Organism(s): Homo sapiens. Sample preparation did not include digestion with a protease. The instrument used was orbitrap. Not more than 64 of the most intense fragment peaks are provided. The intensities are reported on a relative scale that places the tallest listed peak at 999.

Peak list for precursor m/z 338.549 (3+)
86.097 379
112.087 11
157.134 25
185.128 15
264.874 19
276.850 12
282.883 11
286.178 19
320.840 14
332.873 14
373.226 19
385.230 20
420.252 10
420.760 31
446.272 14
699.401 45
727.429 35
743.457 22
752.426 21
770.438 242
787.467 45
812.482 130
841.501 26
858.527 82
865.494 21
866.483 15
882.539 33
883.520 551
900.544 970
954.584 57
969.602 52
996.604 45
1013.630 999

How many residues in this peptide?
Peptide length = 9 residues.

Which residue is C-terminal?
Leucine or isoleucine (L/I).

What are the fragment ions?
y4 (446.27), y8 (900.54), b2 +IA (185.13), b8 (882.54), y7-NH3 (812.48), y8-NH3 (883.52), a2 (157.13), parent-NH3^3 (332.87), parent (1013.63), imm(L/I) (86.10), imm(R-NH3) (112.09)

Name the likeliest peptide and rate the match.
#1 IAARRTGRL 95%